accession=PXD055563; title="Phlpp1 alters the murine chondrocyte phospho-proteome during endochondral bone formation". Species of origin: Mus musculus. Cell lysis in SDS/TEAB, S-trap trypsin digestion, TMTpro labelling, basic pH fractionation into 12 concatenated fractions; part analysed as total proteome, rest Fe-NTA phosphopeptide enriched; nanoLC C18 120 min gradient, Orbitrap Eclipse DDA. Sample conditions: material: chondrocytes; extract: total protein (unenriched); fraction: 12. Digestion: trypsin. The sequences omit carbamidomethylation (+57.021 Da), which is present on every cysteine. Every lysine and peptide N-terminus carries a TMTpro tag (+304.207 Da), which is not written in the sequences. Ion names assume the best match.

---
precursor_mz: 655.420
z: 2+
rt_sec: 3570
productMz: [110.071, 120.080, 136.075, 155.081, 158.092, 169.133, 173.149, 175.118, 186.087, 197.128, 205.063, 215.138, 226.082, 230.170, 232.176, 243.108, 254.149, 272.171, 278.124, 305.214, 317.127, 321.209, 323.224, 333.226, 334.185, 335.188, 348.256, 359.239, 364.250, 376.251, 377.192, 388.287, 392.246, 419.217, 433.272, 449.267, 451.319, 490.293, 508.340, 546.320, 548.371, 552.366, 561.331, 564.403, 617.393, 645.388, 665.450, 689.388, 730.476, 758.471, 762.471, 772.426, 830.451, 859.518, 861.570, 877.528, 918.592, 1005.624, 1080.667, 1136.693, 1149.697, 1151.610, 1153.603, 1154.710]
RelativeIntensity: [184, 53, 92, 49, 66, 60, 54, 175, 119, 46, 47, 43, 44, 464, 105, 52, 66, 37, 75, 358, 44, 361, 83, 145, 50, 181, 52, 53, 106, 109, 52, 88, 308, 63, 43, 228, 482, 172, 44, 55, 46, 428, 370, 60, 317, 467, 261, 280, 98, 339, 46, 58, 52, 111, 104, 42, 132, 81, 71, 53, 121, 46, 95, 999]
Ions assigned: internal-GPV = 254.149, whole tag = 305.214, a1 = 364.250, b1 = 392.246, b2 = 449.267, y1 = 451.319, b3 = 546.320, y2 = 552.366, a4 = 617.393, b4 = 645.388, y3 = 665.450, a5 = 730.476, b5 = 758.471, b6 = 859.518, y5 = 861.570, y6 = 918.592
Best hit: SGPVITK
Confidence: confident
PTMs: only the fixed ones
Chemical formula: C47[13C]14H106N10[15N]4O16
Theoretical neutral mass: 1308.8262 Da
Explained intensity: 40%
Bond coverage: 6 of 6